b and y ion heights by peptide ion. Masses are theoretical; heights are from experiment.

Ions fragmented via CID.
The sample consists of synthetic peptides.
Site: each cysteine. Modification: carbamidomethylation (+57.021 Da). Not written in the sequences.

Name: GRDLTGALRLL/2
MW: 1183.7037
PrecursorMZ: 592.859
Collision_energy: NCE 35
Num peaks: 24
214.1299 6 b2
245.1860 8 y2
272.1479 1 b5^2
329.1568 24 b3
336.1772 1 b7^2
372.2423 2 y7^2
401.2871 7 y3
442.2408 4 b4
470.7698 67 b9^2
486.2979 4 y9^2
514.3712 19 y4
527.3118 100 b10^2
543.2885 13 b5
564.3484 31 y10^2
585.4083 10 y5
600.3100 2 b6
642.4297 37 y6
671.3471 20 b7
743.4774 30 y7
784.4312 17 b8
856.5615 37 y8
940.5323 7 b9
971.5884 30 y9
1053.6163 8 b10

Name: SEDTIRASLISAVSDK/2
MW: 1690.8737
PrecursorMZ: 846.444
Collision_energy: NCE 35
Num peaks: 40
262.1397 7 y2
332.1089 3 b3
349.1718 50 y3
430.7090 1 b8^2
433.1565 3 b4
448.2402 22 y4
460.2584 4 y9^2
487.2511 6 b9^2
495.7769 1 y10^2
519.2773 12 y5
543.7931 4 b10^2
546.2406 2 b5
573.8275 5 y11^2
587.3091 7 b11^2
606.3093 68 y6
622.8277 3 b12^2
630.3695 8 y12^2
672.3619 16 b13^2
680.8934 81 y13^2
702.3417 17 b6
715.8779 4 b14^2
719.3934 24 y7
738.4069 95 y14^2
773.3788 19 b7
773.3914 19 b15^2
832.4775 18 y8
860.4108 9 b8
919.5095 12 y9
973.4949 37 b9
990.5466 17 y10
1086.5790 100 b10
1146.6477 8 y11
1173.6110 23 b11
1244.6481 49 b12
1259.7318 1 y12
1343.7166 81 b13
1360.7794 1 y13
1430.7485 24 b14
1475.8064 2 y14
1545.7755 43 b15

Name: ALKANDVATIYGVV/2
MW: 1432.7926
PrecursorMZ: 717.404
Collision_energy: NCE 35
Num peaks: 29
217.1547 2 y2
274.1761 4 y3
313.2234 4 b3
384.2605 3 b4
392.2216 1 b8^2
437.2395 24 y4
498.3035 4 b5
499.2875 2 b10^2
550.3235 10 y5
580.8192 7 b11^2
609.3299 58 b12^2
613.3304 10 b6
625.3430 3 y12^2
651.3712 22 y6
658.8641 100 b13^2
681.8850 2 y13^2
712.3988 1 b7
722.4083 1 y7
783.4359 36 b8
821.4767 4 y8
884.4836 21 b9
936.5037 2 y9
997.5677 60 b10
1050.5466 2 y10
1121.5837 5 y11
1160.6310 26 b11
1217.6525 22 b12
1249.6787 2 y12
1316.7208 2 b13

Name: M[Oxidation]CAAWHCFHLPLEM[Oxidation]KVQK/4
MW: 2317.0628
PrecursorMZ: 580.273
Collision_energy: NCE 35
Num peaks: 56
168.1164 1 y4^3
217.1282 1 y5^3
260.1424 2 y6^3
275.1714 4 y2
297.8371 3 y7^3
308.0733 14 b2
325.1887 26 y5^2
330.1880 2 y8^3
374.2398 8 y3
379.1104 9 b3
387.1465 7 b6^2
389.7100 3 y6^2
406.4861 3 b9^3
413.5690 4 y10^3
444.1808 6 b10^3
446.2520 4 y7^2
450.1476 9 b4
467.1619 10 b7^2
494.7784 86 y8^2
502.3347 12 y4
515.9354 20 y12^3
540.6960 12 b8^2
551.3204 25 y9^2
557.2406 100 b13^3
561.6217 57 y13^3
606.2524 11 b14^3
609.2255 49 b9^2
619.8499 23 y10^2
623.6481 23 y14^3
636.2269 8 b5
648.9507 26 b15^3
649.3702 26 y5
665.7675 35 b10^2
681.9735 11 b16^3
693.3841 19 y11^2
714.2939 17 b11^2
724.6597 47 b17^3
770.8359 12 b12^2
773.2858 30 b6
773.3995 30 y12^2
778.4128 25 y6
835.3572 23 b13^2
841.9289 8 y13^2
891.4968 4 y7
908.8749 5 b14^2
933.3164 3 b7
970.4871 2 y15^2
972.9224 2 b15^2
988.5496 20 y8
1022.4567 1 b16^2
1080.3849 2 b8
1086.4860 1 b17^2
1101.6337 1 y9
1217.4437 1 b9
1238.6925 1 y10
1330.5278 1 b10

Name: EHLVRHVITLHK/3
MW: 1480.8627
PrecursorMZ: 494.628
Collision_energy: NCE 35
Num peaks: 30
147.1128 4 y1
199.1315 17 y3^2
240.1343 2 b4^2
267.1088 20 b2
284.1717 4 y2
306.1974 3 y5^2
318.1848 4 b5^2
355.7316 10 y6^2
380.1928 11 b3
386.7143 27 b6^2
397.2558 1 y3
424.2610 5 y7^2
436.2485 51 b7^2
492.7905 3 b8^2
498.3035 2 y4
502.3116 14 y8^2
543.3143 26 b9^2
551.8458 23 y9^2
599.8564 61 b10^2
608.3879 100 y10^2
611.3875 37 y5
635.3624 6 b5
668.3859 97 b11^2
710.4559 7 y6
772.4213 6 b6
847.5148 2 y7
871.4897 1 b7
984.5737 1 b8
1085.6215 1 b9
1198.7054 5 b10

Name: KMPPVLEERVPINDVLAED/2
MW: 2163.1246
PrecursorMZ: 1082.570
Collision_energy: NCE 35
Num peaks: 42
334.1245 1 y3
357.1955 1 b3
447.2086 1 y4
454.2483 1 b4
546.2770 2 y5
553.3167 1 b5
590.3314 1 b10^2
661.3039 1 y6
666.4008 1 b6
685.3515 1 y12^2
695.3998 1 b12^2
752.4213 1 b13^2
775.3469 1 y7
795.4433 3 b7
806.4149 1 y14^2
809.9347 6 b14^2
859.4689 5 b15^2
888.4309 1 y8
904.4755 1 y16^2
916.0109 10 b16^2
924.4859 1 b8
951.5295 11 b17^2
953.0018 100 y17^2
985.4836 8 y9
1016.0508 29 b18^2
1018.5221 18 y18^2
1084.5521 1 y10
1179.6554 8 b10
1240.6532 3 y11
1276.7083 1 b11
1369.6958 5 y12
1389.7922 2 b12
1498.7384 3 y13
1503.8352 1 b13
1611.8224 2 y14
1618.8622 3 b14
1710.8909 1 y15
1717.9305 1 b15
1807.9436 2 y16
1831.0146 1 b16
1902.0518 1 b17
1904.9963 3 y17

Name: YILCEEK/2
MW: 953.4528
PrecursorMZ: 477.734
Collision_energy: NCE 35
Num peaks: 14
147.1128 1 y1
276.1554 3 y2
277.1547 25 b2
283.1180 1 y4^2
339.6600 1 y5^2
390.2387 3 b3
396.2020 1 y6^2
405.1980 1 y3
550.2694 1 b4
565.2286 13 y4
678.3127 100 y5
679.3120 30 b5
791.3968 4 y6
808.3546 1 b6

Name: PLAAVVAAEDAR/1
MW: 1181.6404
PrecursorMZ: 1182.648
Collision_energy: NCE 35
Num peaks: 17
353.2183 40 b4
361.1830 26 y3
452.2867 89 b5
490.2256 9 y4
551.3552 88 b6
561.2627 16 y5
622.3923 77 b7
632.2998 39 y6
693.4294 56 b8
731.3682 28 y7
822.4720 45 b9
830.4366 25 y8
901.4738 37 y9
937.4989 100 b10
972.5109 37 y10
1008.5360 32 b11
1085.5950 18 y11

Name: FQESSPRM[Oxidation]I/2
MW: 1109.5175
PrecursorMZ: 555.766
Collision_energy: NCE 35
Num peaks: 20
266.6492 1 y4^2
276.1343 52 b2
279.1373 1 y2
310.1653 1 y5^2
353.6812 1 y6^2
405.1768 22 b3
418.2025 1 y7^2
435.2384 2 y3
482.2318 7 y8^2
490.2187 8 b8^2
492.2089 7 b4
532.2912 38 y4
579.2409 7 b5
619.3232 19 y5
676.2937 1 b6
706.3552 43 y6
832.3948 2 b7
835.3978 100 y7
963.4564 1 y8
979.4302 1 b8

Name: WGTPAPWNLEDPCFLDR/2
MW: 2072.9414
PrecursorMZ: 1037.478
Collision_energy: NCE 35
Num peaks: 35
290.1459 1 y2
345.1557 1 b3
403.2299 2 y3
442.2085 1 b4
513.2456 4 b5
526.2293 1 y8^2
550.2984 3 y4
610.2984 1 b6
710.3290 2 y5
781.3588 32 y12^2
796.3777 2 b7
807.3818 100 y6
816.8774 1 y13^2
865.4037 70 y14^2
910.4206 3 b8
915.9276 11 y15^2
922.4088 21 y7
944.4384 4 y16^2
1023.5047 2 b9
1051.4513 12 y8
1152.5472 3 b10
1164.5354 13 y9
1267.5742 40 b11
1278.5784 11 y10
1364.6270 1 b12
1464.6576 2 y11
1524.6576 1 b13
1561.7104 35 y12
1632.7476 3 y13
1671.7261 1 b14
1729.8003 3 y14
1784.8101 1 b15
1830.8479 1 y15
1887.8694 1 y16
1899.8370 3 b16